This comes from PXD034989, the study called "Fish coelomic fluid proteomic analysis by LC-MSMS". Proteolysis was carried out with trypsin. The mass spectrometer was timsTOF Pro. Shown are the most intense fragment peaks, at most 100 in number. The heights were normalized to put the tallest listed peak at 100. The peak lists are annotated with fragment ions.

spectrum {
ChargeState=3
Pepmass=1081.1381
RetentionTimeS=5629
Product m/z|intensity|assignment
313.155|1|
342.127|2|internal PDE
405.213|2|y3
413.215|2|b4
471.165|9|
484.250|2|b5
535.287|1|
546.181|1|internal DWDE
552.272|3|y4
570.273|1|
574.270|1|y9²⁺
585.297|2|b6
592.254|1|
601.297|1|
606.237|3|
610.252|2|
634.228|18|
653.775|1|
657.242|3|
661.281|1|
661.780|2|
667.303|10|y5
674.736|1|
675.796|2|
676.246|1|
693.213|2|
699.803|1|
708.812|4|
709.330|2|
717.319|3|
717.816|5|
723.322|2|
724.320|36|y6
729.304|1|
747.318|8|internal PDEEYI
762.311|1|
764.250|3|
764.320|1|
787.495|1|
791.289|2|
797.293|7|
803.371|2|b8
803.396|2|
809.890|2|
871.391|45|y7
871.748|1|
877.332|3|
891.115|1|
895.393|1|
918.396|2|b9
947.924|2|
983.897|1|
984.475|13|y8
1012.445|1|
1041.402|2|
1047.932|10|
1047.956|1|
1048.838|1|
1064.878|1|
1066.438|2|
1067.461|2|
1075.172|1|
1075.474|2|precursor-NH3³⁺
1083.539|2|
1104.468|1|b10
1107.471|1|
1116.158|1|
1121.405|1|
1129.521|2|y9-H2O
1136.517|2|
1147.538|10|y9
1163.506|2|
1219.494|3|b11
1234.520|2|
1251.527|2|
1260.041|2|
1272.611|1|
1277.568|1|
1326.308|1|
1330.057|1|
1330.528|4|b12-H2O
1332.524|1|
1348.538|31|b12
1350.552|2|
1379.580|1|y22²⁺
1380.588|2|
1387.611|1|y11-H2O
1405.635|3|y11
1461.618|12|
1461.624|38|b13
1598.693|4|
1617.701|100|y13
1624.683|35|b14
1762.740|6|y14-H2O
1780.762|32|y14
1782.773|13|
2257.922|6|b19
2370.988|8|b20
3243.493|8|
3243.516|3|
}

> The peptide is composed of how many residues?
A total of 27 residues.

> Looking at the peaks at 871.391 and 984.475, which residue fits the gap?
Observed 113.084, residue mass 113.084, matched to leucine or isoleucine (L/I).

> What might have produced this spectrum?
VQGQATAM[+15.9949]DWDEIYPDEEYIFGDFTER, 99%

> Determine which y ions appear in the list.
y3, y4, y5, y6, y7, y8, y9, y11, y13, y14 and y22.